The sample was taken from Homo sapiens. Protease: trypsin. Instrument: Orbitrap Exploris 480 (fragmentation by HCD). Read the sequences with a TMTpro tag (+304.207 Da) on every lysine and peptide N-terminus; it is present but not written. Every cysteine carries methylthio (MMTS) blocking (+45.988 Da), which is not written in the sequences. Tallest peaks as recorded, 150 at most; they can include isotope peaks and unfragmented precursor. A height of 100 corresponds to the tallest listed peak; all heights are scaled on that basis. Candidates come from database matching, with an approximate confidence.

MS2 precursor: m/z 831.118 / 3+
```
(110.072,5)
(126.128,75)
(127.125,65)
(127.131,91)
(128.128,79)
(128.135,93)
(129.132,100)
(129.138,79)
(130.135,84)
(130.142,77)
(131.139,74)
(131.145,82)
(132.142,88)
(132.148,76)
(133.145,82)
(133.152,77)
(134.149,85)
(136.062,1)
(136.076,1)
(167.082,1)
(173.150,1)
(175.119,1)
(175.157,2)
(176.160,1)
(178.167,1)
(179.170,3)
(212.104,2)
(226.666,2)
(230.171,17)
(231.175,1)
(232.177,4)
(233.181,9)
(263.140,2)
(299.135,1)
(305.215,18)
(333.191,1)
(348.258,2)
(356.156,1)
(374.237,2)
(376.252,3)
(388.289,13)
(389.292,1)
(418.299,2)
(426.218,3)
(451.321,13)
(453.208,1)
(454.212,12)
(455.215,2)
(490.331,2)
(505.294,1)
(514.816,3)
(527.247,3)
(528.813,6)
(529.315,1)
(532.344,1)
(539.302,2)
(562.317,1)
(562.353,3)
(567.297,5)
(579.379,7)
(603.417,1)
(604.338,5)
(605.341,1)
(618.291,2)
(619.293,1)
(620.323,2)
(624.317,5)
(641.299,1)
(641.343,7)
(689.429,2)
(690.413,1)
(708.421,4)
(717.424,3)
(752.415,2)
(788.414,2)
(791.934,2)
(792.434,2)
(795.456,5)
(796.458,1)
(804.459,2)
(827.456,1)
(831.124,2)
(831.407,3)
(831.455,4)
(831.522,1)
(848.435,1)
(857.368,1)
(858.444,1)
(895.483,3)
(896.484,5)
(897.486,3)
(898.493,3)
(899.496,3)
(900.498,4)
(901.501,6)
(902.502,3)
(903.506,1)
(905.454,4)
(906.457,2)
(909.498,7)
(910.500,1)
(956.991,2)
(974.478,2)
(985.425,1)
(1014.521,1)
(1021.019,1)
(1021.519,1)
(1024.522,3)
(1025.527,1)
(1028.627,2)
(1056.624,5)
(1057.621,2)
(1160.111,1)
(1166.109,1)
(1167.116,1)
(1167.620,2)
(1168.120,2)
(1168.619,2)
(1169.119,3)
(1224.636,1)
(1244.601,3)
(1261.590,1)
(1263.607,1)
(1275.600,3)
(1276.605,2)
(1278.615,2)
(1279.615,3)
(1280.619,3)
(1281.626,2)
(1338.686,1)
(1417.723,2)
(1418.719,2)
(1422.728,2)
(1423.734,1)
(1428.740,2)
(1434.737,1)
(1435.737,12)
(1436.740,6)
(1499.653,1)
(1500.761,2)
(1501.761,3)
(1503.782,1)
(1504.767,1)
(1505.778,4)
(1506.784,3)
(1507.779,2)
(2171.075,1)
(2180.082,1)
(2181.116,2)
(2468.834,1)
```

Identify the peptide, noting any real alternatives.
CIGKPGGSLDNSEQK
Posterior probability: 99%
Lower-ranked matches: none in contention

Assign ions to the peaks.
reporter ion = 129.132; reporter ion = 128.135; reporter ion = 127.131; reporter ion = 132.142; reporter ion = 134.149; reporter ion = 130.135; reporter ion = 133.145; reporter ion = 131.145; reporter ion = 129.138; reporter ion = 128.128; reporter ion = 130.142; reporter ion = 133.152; reporter ion = 132.148; reporter ion = 126.128; reporter ion = 131.139; reporter ion = 127.125; intact tag = 305.215; y1 = 451.321; b1 = 454.212; y11 = 1435.737; y5 = 909.498; y2 = 579.379; b4++ = 528.813; y11 13C = 1436.740; b2 = 567.297; b4 = 1056.624; b3 = 624.317; y4 = 795.456; y3 = 708.421; precursor+++ 13C = 831.455; y6 = 1024.522; internal PGGSLD = 527.247; y2-NH3 = 562.353; a1 = 426.218; internal PGG = 212.104; b10++ = 791.934; b4 13C = 1057.621; a2 = 539.302; b1 13C = 455.215; precursor+++ = 831.124; b10++ 13C = 792.434; y11-H2O = 1417.723; y11-H2O 13C = 1418.719; a4 = 1028.627; b13++ = 956.991; y3-H2O = 690.413; y10 = 1338.686; y8 = 1224.636; b14++ = 1021.019; y4 13C = 796.458; internal IGK = 603.417; b4++ 13C = 529.315; b14++ 13C = 1021.519; y6 13C = 1025.527; y5 13C = 910.500; internal PGGS = 299.135